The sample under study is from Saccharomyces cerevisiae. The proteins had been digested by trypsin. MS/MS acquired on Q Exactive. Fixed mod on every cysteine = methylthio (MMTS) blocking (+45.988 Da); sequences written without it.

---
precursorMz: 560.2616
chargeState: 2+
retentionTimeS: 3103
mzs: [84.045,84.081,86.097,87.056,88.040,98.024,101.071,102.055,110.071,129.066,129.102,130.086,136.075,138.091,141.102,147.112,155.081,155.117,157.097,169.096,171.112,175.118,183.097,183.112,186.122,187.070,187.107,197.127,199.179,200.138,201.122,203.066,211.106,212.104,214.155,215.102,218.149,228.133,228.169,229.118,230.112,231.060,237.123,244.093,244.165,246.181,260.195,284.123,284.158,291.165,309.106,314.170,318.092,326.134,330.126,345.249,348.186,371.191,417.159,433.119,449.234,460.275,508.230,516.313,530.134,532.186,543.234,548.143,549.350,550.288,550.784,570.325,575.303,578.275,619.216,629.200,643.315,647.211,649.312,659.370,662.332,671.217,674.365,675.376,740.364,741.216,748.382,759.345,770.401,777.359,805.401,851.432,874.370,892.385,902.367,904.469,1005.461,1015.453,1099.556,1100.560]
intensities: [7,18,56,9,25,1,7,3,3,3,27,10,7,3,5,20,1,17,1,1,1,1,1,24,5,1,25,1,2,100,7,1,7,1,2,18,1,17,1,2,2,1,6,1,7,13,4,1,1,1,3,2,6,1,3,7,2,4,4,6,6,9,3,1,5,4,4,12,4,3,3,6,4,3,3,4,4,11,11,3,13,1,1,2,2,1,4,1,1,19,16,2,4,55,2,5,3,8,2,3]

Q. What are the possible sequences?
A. NLDDSDDVVK, probability 0.99

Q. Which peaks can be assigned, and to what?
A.
147.112  y1
246.181  y2
345.249  y3
460.275  y4
575.303  y5
662.332  y6
777.359  y7
892.385  y8
1005.461  y9
228.133  b2
129.102  y1-H2O
130.086  y1-NH3
228.169  y2-H2O
759.345  y7-H2O
874.370  y8-H2O
211.106  b2-NH3
326.134  b3-NH3
87.056  a1
200.138  a2
187.107  int. DV-CO
201.122  int. LD-CO
203.066  int. DS
215.102  int. DV
229.118  int. LD
231.060  int. DD
314.170  int. DVV
318.092  int. DDS
330.126  int. DDV
417.159  int. SDDV
433.119  int. DDSD
84.081  imm(K-NH3)
86.097  imm(L/I)
88.040  imm(D)

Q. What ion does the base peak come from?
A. You are looking at a2 at m/z 200.138, which corresponds to the first 2 residues (NL), charge 1+, minus CO.

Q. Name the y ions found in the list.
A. y1, y2, y3, y4, y5, y6, y7, y8 and y9.

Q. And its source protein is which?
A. CTP synthase 2 (URA8, P38627), residues 296 to 305.